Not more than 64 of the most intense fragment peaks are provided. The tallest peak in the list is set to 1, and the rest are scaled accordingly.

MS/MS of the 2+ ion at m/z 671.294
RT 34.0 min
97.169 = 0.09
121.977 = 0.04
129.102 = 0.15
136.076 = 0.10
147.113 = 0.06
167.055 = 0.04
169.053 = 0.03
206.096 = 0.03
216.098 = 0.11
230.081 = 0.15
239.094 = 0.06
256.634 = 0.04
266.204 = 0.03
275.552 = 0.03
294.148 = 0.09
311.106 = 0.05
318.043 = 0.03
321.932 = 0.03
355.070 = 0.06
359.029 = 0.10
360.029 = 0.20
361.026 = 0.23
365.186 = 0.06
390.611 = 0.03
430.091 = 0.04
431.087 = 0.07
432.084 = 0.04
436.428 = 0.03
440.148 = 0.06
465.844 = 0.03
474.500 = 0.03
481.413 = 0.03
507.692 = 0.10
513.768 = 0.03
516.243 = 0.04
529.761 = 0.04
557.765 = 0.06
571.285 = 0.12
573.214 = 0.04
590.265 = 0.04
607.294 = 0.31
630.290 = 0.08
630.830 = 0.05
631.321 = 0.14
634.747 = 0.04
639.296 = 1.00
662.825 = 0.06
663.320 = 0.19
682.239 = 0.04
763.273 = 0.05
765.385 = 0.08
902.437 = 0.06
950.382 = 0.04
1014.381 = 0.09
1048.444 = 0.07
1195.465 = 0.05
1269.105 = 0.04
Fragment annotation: p-CH4SO^2 = 639.296, y1-H2O = 129.102, Imm-Y = 136.076, y2 = 294.148, y7 = 765.385, b9 = 1048.444, y3 = 365.186, y1 = 147.113, y8 = 902.437, b3 = 440.148, b6 = 763.273, b2 = 311.106, b10 = 1195.465, y9^2 = 516.243
Shortlist:
1) YM[Oxidation]EHGETLAM[Oxidation]K 99%
Mods: oxidation on M2 and oxidation on M10; Elemental formula: C56H88N14O20S2; Intensity explained: 38%; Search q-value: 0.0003; Protein match: N(Alpha)-acetyltransferase 15/16, isoform A (Naa15-16, Q9VWI2); Protein positions: 43-53; Species: Drosophila melanogaster; Neutral mass: 1340.573 Da

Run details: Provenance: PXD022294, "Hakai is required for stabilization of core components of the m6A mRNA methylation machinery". organism=Drosophila melanogaster. Conditions of this sample: strain: S2R+; material: cells; genotype: control knockdown (lacZ dsRNA). Protease for the digest: trypsin. Instrument = Q Exactive Plus; fragmentation = HCD.